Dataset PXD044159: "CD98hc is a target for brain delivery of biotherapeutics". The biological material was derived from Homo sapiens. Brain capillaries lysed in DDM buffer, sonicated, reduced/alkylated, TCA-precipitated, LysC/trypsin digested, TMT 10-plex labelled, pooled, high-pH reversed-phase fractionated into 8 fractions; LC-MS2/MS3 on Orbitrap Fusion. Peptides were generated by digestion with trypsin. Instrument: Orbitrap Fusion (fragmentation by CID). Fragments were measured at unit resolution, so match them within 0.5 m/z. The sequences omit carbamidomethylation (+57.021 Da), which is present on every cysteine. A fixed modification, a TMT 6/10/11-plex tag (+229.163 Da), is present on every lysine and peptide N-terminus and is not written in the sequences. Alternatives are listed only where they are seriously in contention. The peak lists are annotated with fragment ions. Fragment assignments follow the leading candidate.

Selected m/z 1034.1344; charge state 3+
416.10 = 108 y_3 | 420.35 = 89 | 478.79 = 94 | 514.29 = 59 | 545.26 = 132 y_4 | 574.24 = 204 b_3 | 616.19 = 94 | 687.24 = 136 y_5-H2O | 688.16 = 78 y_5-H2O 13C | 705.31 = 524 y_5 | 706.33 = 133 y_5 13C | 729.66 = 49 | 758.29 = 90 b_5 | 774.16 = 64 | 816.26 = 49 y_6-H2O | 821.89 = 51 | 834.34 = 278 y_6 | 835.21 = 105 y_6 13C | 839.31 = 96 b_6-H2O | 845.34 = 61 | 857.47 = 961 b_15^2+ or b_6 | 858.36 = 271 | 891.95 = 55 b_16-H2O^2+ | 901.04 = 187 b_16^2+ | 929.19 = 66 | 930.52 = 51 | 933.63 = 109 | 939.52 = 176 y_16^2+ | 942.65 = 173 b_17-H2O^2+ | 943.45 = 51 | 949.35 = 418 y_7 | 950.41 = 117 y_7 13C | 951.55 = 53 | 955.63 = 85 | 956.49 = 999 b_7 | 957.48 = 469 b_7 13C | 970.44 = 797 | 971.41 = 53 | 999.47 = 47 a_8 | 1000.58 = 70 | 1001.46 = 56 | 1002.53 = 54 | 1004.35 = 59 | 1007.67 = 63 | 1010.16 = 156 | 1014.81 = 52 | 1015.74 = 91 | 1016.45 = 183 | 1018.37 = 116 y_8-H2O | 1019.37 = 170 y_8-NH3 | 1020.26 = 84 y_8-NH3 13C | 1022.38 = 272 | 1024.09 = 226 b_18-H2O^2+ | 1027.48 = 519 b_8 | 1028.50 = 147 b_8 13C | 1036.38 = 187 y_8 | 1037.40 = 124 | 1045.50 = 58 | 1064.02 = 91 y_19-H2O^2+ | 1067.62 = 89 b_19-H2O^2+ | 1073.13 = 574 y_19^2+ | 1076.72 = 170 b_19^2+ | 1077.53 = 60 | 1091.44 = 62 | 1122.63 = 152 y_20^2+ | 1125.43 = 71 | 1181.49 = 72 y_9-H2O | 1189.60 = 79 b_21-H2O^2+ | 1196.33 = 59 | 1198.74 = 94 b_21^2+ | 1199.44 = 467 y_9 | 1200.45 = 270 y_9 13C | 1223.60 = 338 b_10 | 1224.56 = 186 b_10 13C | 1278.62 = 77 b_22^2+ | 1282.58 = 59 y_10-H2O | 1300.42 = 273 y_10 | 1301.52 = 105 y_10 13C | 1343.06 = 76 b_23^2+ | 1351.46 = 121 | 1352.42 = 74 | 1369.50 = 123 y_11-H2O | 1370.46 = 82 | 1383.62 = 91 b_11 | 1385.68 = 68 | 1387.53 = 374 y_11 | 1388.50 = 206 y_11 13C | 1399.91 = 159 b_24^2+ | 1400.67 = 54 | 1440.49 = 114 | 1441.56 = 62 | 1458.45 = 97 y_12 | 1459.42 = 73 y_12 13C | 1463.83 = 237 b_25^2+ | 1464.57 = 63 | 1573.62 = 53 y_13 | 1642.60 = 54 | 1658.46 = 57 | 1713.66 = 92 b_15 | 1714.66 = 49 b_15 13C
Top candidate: SPCPSVVAPVCGSDASTYSN[Deamidated]ECELQR
Est. probability: 98%
Modified residues: deamidation on N20
Chemical formula: C124[13C]4H203N34[15N]O48S3
Monoisotopic mass: 3099.3786 Da
Bonds covered: 20 of 25
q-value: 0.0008
Source protein: Agrin (AGRN, O00468)
Species: Homo sapiens
Neutral mass: 3099.381 Da
Order not shown by the fragments: S1-C3, P4-S5, P9-V10, G12-S13